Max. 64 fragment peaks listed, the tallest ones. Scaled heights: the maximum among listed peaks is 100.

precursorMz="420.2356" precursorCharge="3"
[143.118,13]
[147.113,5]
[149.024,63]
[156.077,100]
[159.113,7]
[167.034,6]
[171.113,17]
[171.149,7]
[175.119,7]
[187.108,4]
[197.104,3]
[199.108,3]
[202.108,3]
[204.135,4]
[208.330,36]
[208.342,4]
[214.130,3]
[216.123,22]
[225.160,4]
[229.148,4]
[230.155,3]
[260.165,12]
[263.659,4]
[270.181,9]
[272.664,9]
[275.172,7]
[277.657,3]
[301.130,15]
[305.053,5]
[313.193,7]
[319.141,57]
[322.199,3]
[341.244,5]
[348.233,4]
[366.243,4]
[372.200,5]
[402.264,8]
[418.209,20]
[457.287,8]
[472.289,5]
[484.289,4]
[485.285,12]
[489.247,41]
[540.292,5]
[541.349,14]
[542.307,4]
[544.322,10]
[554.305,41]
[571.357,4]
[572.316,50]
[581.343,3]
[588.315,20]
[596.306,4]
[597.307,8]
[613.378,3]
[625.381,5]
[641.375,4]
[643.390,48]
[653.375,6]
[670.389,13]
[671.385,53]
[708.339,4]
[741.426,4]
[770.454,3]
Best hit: GRGTLSVVAVYH
Posterior probability: 99%
Not ruled out: none in contention
Modified residues: none; Monoisotopic mass: 1257.6830 Da; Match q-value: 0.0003; Source protein: Complement C3 (C3, P01027); Residues: 1338-1349; Taxon: Mus musculus; Cleavage: one end was not made by the enzyme
Annotation: [(143.118, "internal-VA-28"), (156.077, "y(1)"), (159.113, "internal-SV-28"), (171.113, "internal-VA"), (187.108, "internal-SV"), (197.104, "b(2)-17"), (214.130, "b(2)"), (270.181, "internal-VVA"), (277.657, "b(6)-18^2"), (301.130, "y(2)-18"), (319.141, "y(2)"), (372.200, "b(4)"), (418.209, "y(3)"), (457.287, "a(5)"), (485.285, "b(5)"), (489.247, "y(4)"), (544.322, "a(6)"), (554.305, "b(6)-18"), (572.316, "b(6)"), (588.315, "y(5)"), (643.390, "a(7)"), (653.375, "b(7)-18"), (671.385, "b(7)"), (770.454, "b(8)")]

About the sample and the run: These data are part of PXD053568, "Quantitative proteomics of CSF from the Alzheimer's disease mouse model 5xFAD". The origin of the sample is Mus musculus. Experimental condition: material: cerebrospinal fluid. The peptides result from digestion with trypsin. Instrument used: Q Exactive HF. Fragmentation used: HCD.